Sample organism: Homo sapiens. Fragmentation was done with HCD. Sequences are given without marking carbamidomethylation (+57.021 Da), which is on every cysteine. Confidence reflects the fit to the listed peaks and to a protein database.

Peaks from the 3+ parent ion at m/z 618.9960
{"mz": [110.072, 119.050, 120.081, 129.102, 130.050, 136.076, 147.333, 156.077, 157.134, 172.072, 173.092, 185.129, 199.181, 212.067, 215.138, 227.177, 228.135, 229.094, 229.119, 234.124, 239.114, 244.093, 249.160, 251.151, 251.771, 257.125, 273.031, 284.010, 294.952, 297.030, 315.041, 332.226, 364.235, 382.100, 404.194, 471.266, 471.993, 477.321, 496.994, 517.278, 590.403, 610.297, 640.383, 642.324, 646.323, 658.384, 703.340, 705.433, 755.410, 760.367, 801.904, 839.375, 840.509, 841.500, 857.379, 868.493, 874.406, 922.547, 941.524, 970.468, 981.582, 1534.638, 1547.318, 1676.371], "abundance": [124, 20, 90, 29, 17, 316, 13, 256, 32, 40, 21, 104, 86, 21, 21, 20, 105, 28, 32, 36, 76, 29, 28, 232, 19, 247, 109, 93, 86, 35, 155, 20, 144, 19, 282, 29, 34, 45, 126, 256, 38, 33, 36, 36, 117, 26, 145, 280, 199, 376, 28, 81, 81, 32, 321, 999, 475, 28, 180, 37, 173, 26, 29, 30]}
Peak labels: 156.08 is y1; 257.13 is y2; 404.19 is y3; 517.28 is y4; 646.32 is y5; 703.34 is y6; 760.37 is y7; 874.41 is y8; 251.15 is b2; 364.24 is b3; 477.32 is b4; 590.40 is b5; 705.43 is b6; 868.49 is b7; 981.58 is b8; 239.11 is y2-H2O; 857.38 is y8-NH3; 970.47 is y9-NH3; 172.07 is internal-NG; 199.18 is internal-LI-CO; 227.18 is internal-LI; 228.14 is internal-IN; 229.09 is internal-NGG; 229.12 is internal-LD; 244.09 is internal-GGE; 110.07 is immonium H; 120.08 is immonium F; 136.08 is immonium Y
Matches:
1. LHLILDYINGGELFTH (0.99)
Modified residues: none | Monoisotopic mass: 1853.9676 Da | Mass error: -0.8 ppm | Matched intensity: 74% | Protein match: Ribosomal protein S6 kinase alpha-5 (RPS6KA5, O75582) | Location: 127-142 | Species: Homo sapiens | Precursor neutral mass: 1853.966 Da | Residues the ladder does not order: L1-H2